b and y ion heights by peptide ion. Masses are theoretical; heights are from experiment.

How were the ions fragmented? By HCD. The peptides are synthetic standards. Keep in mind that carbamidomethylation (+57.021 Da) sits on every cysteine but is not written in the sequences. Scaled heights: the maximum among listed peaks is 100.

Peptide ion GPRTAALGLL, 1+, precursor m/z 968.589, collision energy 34
155.081	28	b2
311.183	100	b3
412.230	39	b4
483.267	33	b5
554.305	44	b6
667.389	44	b7
724.410	33	b8
814.515	67	y8
837.494	89	b9
911.567	17	y9

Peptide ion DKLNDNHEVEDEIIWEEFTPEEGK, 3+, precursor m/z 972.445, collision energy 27
147.113	2	y1
204.134	11	y2
244.129	3	b2
333.177	7	y3
357.213	4	b3
462.219	4	y4
483.717	3	b8^2+
533.252	3	b9^2+
559.272	71	y5
586.283	5	b5
597.773	7	b10^2+
626.280	8	y10^2+
655.286	21	b11^2+
660.320	26	y6
719.808	100	b12^2+
776.350	91	b13^2+
807.388	31	y7
832.892	42	b14^2+
837.385	4	b7
861.399	2	y14^2+
925.931	21	b15^2+
936.431	41	y8
966.428	8	b8
990.453	16	b16^2+
1054.974	10	b17^2+
1065.474	55	y9
1128.508	7	b18^2+
1179.032	9	b19^2+
1194.539	5	b10
1251.553	67	y10
1309.566	3	b11
1364.637	23	y11
1438.608	7	b12
1477.721	4	y12
1551.692	11	b13
1664.776	12	b14

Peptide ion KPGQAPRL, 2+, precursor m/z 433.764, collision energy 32
226.155	5	b2
368.217	9	b7^2+
369.716	28	y7^2+
385.256	6	y3
456.293	9	y4
482.272	1	b5
584.352	9	y5
641.373	41	y6
738.426	100	y7

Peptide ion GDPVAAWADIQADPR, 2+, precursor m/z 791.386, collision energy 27
175.119	2	y1
270.108	16	b3
272.172	100	y2
369.177	12	b4
387.199	3	y3
440.214	28	b5
458.236	4	y4
511.251	35	b6
586.294	8	y5
697.330	15	b7
699.378	9	y6
705.362	18	y13^2+
768.367	7	b8
814.405	17	y7
883.394	2	b9
885.442	35	y8
996.479	3	b10
1071.522	43	y9
1124.537	1	b11
1142.559	33	y10
1213.596	27	y11
1310.601	2	b13
1312.664	3	y12

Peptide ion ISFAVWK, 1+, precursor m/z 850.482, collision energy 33
147.113	11	y1
201.123	7	b2
333.192	100	y2
348.192	26	b3
419.229	65	b4
432.261	27	y3
503.298	15	y4
518.297	21	b5
650.366	10	y5
704.377	10	b6
737.398	9	y6

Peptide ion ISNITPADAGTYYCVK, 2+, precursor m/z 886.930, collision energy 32
147.113	2	y1
201.123	4	b2
246.181	2	y2
315.166	31	b3
406.212	11	y3
428.250	7	b4
529.298	8	b5
569.275	13	y4
622.784	7	y11^2+
673.308	4	y12^2+
732.339	7	y5
833.386	3	y6
890.408	12	y7
961.445	19	y8
1076.472	10	y9
1147.509	7	y10
1244.562	100	y11
1345.609	28	y12
1458.693	3	y13

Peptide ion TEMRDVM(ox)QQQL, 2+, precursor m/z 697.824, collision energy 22
231.098	8	b2
260.160	20	y2
388.219	7	y3
504.218	3	b8^2+
516.278	6	y4
518.239	4	b4
568.247	31	b9^2+
582.779	3	y9^2+
632.276	100	b10^2+
633.266	4	b5
663.313	7	y5
732.334	16	b6
879.370	21	b7
1007.428	22	b8
1135.487	38	b9
1164.550	4	y9

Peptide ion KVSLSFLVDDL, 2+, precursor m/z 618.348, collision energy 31
132.102	50	y1
228.171	3	b2
247.129	67	y2
315.203	8	b3
362.156	24	y3
388.239	10	b7^2+
428.287	16	b4
461.224	9	y4
515.319	12	b5
574.308	7	y5
662.387	58	b6
775.471	100	b7
874.540	59	b8
989.567	32	b9
1104.594	45	b10